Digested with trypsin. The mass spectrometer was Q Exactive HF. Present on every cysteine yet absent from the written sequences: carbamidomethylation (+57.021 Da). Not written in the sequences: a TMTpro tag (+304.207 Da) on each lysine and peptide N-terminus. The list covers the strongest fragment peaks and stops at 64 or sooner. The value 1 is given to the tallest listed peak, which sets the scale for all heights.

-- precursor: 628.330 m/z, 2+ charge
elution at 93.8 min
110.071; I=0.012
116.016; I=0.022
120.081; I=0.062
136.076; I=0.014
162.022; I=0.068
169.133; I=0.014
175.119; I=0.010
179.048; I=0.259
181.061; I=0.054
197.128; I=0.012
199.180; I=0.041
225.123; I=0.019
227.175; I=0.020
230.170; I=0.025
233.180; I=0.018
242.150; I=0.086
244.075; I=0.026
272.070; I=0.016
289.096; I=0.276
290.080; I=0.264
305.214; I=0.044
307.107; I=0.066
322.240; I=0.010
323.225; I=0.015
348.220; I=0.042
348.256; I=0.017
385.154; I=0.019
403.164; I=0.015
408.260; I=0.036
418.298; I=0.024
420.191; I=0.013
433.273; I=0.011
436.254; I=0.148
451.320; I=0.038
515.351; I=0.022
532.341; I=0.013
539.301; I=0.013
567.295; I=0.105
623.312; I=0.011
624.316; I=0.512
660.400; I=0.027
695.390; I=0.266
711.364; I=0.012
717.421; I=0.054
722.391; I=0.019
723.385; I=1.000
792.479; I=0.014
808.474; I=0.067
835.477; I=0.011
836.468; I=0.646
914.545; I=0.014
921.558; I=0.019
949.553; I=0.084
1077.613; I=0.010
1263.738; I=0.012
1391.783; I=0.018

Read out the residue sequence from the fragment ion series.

At charge 2+, a precursor m/z of 628.330 gives a neutral mass of 1254.645 Da.

The y ions, taken from the C-terminus, build up from water plus a proton (19.018):
y1 179.048: +160.030 = C(+57.02)
y2 307.107: +128.059 = Q
y3 420.191: +113.084 = L/I
Mass difference, last y ion to MH+: 835.46 = residues not identified by this step

b-ion series, N-terminus onward, starting at 1.007 (a proton):
b1 436.254: +435.247 = M with the terminal +304.21
b2 567.295: +131.041 = M
b3 624.316: +57.021 = G
b4 723.385: +99.069 = V
b5 836.468: +113.083 = L/I
b6 949.553: +113.085 = L/I
b7 1077.613: +128.060 = Q
MH+ less water exceeds the last b ion by 160.03, corresponding to C(+57.02)

The peptide matched here is MMGVLLQC; its mass is calculated as 1254.646 Da. Telling L from I takes more than these masses.

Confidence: almost certain
Explained peaks:
m/z 179.048: y_1+
m/z 307.107: y_2+
m/z 420.191: y_3+
m/z 436.254: b_1+
m/z 567.295: b_2+
m/z 624.316: b_3+
m/z 723.385: b_4+
m/z 836.468: b_5+
m/z 949.553: b_6+
m/z 1077.613: b_7+
m/z 289.096: y_2-H2O+
m/z 290.080: y_2-NH3+
m/z 403.164: y_3-NH3+
m/z 408.260: a_1+
m/z 539.301: a_2+
m/z 695.390: a_4+
m/z 808.474: a_5+
m/z 921.558: a_6+
m/z 199.180: internal LL-CO
m/z 227.175: internal LL
m/z 242.150: internal LQ
m/z 305.214: whole tag